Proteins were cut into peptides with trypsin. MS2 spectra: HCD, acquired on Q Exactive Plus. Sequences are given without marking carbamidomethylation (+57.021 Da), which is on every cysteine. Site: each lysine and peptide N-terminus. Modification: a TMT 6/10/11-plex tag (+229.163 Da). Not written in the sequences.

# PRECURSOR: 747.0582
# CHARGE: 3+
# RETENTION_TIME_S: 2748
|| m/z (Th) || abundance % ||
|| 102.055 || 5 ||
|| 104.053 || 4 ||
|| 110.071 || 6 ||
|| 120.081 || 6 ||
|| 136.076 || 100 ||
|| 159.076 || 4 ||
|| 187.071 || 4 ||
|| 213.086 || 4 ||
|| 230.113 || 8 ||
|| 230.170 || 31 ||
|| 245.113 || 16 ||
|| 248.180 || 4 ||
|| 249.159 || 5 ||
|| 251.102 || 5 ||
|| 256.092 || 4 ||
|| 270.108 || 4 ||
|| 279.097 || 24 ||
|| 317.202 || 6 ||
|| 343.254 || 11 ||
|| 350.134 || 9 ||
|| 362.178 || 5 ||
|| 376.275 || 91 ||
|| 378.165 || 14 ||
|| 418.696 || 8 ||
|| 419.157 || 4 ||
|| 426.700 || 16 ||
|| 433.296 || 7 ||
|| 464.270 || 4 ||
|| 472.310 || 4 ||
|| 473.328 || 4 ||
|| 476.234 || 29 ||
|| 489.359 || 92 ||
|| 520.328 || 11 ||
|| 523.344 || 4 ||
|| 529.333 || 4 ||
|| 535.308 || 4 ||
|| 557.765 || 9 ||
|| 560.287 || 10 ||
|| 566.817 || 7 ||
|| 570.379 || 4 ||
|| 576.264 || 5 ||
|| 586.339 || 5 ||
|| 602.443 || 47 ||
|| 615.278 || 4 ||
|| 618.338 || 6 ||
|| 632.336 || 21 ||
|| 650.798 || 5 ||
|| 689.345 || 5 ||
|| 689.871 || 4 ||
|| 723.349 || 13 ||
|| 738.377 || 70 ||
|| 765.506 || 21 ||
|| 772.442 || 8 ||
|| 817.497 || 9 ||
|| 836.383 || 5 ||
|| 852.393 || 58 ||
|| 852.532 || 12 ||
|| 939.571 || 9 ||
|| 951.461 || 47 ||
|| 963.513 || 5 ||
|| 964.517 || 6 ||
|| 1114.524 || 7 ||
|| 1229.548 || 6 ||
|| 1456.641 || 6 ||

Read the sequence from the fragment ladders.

For precursor m/z 747.0582 and charge 3+: neutral mass 2238.153 Da.

y series, C-terminal residue first, counted from water plus a proton (19.018):
y1 376.275: +357.257 = K(+229.16)
y2 489.359: +113.084 = L/I
y3 602.443: +113.084 = L/I
y4 765.506: +163.063 = Y
y5 852.532: +87.026 = S
y6 939.571: +87.039 = S
Final y -> MH+: 1299.59 = a stretch that the mass alone does not identify

From the N-terminus, the b series, with one proton (1.007) as its origin:
b(n) 560.287: +559.280 = a stretch that the mass alone does not identify
b(n) 723.349: +163.062 = Y
b(n) 852.393: +129.044 = E
b(n) 951.461: +99.068 = V
b(n) 1114.524: +163.063 = Y
b(n) 1229.548: +115.024 = D

Across the two ladders, b 1229.548 to the complement of y 939.571: 71.05 = A

The steps fix <gap 559.280>YEVYDASSYLLK, where a mass stands for residues that they leave open. Mass does not tell L from I, so L stands for either.

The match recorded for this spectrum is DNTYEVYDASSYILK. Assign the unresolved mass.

- [+229.1629]-DNT: calculated 559.280, observed 559.280
Its calculated mass is 2238.146 Da, and the precursor gives 2238.153.

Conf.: secure
Matched peaks: 102.055 = imm. E, 136.076 = imm. Y, 159.076 = AS internal, 187.071 = DA internal, 230.170 = intact tag, 251.102 = SY internal, 279.097 = YD internal, 317.202 = a1, 350.134 = YDA internal, 376.275 = y1, 378.165 = VYD internal, 489.359 = y2, 560.287 = b3, 602.443 = y3, 723.349 = b4, 765.506 = y4, 852.393 = b5, 852.532 = y5, 939.571 = y6, 951.461 = b6, 1114.524 = b7, 1229.548 = b8, 1456.641 = b11-H2O